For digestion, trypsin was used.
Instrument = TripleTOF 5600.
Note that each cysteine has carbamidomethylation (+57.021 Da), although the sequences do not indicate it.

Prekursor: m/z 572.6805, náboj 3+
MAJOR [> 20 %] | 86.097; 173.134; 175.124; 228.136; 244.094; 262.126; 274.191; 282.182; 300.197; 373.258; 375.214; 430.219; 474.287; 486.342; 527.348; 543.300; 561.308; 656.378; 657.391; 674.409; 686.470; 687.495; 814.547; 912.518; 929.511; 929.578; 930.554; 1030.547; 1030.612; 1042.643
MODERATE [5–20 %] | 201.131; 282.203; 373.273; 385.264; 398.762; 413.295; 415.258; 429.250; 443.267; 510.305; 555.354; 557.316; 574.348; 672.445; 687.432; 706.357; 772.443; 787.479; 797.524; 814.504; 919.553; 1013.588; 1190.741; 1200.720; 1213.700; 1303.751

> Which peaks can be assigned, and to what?
175.124 y_1 +R; 274.191 y_2 +V; 373.258 y_3 +V; 486.342 y_4 +L; 686.470 y_6 +LS; 814.504 y_7 +Q; 1042.643 y_9 +LD; 1303.751 y_11 +NF; 300.197 b_3 +ISV; 787.479 b_7; 1030.547 b_9 +DQ; 555.354 y_5-H2O; 398.762 y_7-H2O++; 912.518 y_8-NH3; 282.182 b_3-H2O; 510.305 b_5-NH3; 656.378 b_6-H2O; 173.134 a_2; 86.097 Imm-L/I

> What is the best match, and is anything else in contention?
1) ISVINFLDQLSLVVR - 0.99

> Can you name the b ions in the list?
b3, b7 and b9.

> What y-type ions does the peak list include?
y1, y2, y3, y4, y6, y7, y9 and y11.

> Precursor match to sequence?
Calculation gives m/z 572.6733, hence an error of +12.5 ppm.